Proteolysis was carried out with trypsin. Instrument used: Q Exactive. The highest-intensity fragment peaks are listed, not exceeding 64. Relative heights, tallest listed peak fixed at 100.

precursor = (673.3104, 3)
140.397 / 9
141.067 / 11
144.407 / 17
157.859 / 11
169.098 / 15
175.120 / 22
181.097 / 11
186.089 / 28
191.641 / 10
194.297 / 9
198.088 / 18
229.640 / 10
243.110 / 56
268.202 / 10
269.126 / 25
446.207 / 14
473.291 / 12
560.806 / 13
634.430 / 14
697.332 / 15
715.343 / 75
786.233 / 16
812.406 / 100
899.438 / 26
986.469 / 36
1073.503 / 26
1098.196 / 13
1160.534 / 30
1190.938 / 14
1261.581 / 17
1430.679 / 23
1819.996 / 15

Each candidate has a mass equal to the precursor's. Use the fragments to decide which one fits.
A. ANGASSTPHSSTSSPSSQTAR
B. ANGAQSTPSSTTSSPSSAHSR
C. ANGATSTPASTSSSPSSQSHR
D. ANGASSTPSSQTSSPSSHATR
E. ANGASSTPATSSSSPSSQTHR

It is E, ANGASSTPATSSSSPSSQTHR. Number of matched b and y ions: 4 for A, 3 for B, 4 for C, 4 for D and 9 for E.

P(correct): 99%
Assignments: 175.120 is y1; 812.406 is y7; 899.438 is y8; 986.469 is y9; 1073.503 is y10; 1160.534 is y11; 1261.581 is y12; 186.089 is b2; 243.110 is b3; 169.098 is internal-PA